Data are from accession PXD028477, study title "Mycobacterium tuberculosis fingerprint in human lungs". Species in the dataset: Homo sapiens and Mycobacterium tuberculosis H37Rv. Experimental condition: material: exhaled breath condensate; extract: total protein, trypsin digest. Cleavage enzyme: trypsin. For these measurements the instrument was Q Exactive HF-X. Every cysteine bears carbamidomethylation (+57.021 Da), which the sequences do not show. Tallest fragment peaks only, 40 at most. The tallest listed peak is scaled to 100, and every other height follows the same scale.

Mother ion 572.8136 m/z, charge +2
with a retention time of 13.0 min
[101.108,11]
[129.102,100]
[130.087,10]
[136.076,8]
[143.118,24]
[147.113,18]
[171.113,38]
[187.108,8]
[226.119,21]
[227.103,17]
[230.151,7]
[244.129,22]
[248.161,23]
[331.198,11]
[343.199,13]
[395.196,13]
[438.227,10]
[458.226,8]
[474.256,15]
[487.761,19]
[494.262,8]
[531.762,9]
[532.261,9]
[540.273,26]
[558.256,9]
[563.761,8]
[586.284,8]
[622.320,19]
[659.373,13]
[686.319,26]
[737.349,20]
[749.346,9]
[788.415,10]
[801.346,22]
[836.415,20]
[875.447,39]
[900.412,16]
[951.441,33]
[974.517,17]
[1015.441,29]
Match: VAVSEGKPTEK
Match confidence: 95%
Next best: none in contention
Modifications: none
Formula: C49H85N13O18
Monoisotopic mass: 1143.6136 Da
Explained intensity: 44%
Bond coverage: 6 of 10
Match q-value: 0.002
Organism: Mycobacterium tuberculosis
Precursor neutral mass: 1143.613 Da
Interpreted peaks: imm. K 101.11; y1-H2O 129.10; y1-NH3 130.09; a2 143.12; y1 147.11; b2 171.11; y8++ 438.23; y4 474.26; y9++ 487.76; y6 659.37; y7 788.42; y8 875.45; y9 974.52